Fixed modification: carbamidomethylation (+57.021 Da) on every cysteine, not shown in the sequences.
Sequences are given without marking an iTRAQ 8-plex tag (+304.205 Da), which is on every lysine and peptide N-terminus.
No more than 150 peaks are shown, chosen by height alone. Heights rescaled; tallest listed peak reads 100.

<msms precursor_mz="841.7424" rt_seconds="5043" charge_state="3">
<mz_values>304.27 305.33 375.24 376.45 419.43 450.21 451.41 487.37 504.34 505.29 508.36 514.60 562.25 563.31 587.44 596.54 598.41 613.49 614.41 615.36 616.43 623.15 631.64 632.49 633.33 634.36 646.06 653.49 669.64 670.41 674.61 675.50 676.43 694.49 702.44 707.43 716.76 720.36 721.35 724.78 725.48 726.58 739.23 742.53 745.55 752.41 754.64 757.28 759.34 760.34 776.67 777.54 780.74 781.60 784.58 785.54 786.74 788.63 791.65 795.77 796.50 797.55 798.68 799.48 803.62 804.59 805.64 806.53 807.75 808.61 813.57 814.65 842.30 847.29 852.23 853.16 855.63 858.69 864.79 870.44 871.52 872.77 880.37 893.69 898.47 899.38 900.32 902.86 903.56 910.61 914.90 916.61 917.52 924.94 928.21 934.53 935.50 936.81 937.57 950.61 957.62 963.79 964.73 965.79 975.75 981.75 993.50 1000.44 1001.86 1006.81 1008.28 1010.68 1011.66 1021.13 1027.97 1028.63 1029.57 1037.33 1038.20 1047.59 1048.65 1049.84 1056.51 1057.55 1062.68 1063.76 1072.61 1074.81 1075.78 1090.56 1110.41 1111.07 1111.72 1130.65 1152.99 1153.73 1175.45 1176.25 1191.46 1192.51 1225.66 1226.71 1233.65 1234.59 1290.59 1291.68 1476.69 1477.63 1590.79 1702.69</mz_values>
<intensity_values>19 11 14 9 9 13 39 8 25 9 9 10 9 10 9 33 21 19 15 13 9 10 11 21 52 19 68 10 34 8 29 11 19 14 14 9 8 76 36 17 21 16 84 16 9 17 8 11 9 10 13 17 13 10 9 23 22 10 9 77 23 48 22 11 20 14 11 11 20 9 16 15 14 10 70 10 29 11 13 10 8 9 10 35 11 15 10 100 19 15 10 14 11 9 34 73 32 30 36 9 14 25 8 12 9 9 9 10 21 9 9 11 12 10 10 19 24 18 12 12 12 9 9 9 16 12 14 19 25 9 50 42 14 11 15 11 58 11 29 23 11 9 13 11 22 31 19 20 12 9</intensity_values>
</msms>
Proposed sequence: NSFVM(+15.99)EYVGEIITSEEAER
Assignment confidence: 99%
Modified residues: oxidation on M5
Formula: C102[13C]7H171N26[15N]O39S
Precursor error: -3.9 ppm
Explained intensity: 41%
Bonds covered: 17 of 18
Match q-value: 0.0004
Measured neutral mass: 2522.205 Da
Stretches of unproven order: S2-F3
Fragment annotation: y2 = 304.27 | y3 = 375.24 | b1 = 419.43 | y4 = 504.34 | y4 isotope = 505.29 | b7²⁺ = 596.54 | y5 = 633.33 | y5 isotope = 634.36 | b8²⁺ = 646.06 | b3 = 653.49 | b9²⁺ = 674.61 | y6 = 720.36 | y6 isotope = 721.35 | b10²⁺ = 739.23 | b4 = 752.41 | b11²⁺ = 795.77 | b12²⁺ = 852.23 | b13-H2O²⁺ = 893.69 | b5 = 899.38 | b5 isotope = 900.32 | b13²⁺ = 902.86 | y8 = 934.53 | y8 isotope = 935.50 | b15²⁺ or b6-H2O = 1010.68 | b6 = 1028.63 | y9 = 1047.59 | b17²⁺ = 1110.41 | b18²⁺ = 1175.45 | b7 = 1191.46 | b7 isotope = 1192.51 | y11 = 1233.65 | y11 isotope = 1234.59 | b8 = 1290.59 | b10 = 1476.69

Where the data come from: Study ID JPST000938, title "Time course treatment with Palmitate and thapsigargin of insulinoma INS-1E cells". Biological source: Rattus rattus. The digestion used trypsin. Spectra from LTQ Orbitrap Velos, fragmentation method CID. Fragment tolerance: 0.5 m/z.